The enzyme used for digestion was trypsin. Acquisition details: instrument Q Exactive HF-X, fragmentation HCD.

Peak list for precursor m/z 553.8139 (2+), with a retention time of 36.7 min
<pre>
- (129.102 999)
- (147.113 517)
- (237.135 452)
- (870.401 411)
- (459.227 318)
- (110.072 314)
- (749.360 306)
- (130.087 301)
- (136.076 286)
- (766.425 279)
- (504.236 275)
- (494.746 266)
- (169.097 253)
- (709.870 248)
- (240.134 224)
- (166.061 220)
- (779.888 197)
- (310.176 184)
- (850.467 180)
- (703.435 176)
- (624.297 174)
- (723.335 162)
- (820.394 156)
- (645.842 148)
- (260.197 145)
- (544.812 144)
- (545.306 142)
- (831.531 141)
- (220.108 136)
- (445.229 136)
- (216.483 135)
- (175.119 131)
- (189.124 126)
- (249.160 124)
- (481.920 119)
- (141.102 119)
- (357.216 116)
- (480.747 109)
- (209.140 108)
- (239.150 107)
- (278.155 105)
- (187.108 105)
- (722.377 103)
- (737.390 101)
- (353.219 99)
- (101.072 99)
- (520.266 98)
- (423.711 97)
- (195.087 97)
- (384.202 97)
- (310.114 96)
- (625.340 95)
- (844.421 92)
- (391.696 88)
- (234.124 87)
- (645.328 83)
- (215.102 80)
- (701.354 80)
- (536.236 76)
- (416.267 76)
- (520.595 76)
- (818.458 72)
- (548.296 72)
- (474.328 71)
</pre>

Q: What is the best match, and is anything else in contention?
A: QKLIAQDYK
How sure: 99%

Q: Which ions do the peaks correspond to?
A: 101.072 (a1); 129.102 (y1-H2O); 130.087 (y1-NH3); 136.076 (Imm-Y); 147.113 (y1); 239.150 (b2-H2O); 240.134 (b2-NH3); 310.176 (y2); 353.219 (b3-NH3); 536.236 (y4-NH3); 544.812 (p-H2O²⁺); 545.306 (p-NH3²⁺); 624.297 (y5); 737.390 (y6); 850.467 (y7)

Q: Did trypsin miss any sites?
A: Yes: after K2 (1 in all).

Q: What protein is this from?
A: Golgi apparatus protein 1 (Glg1, Q61543), residues 355 to 363.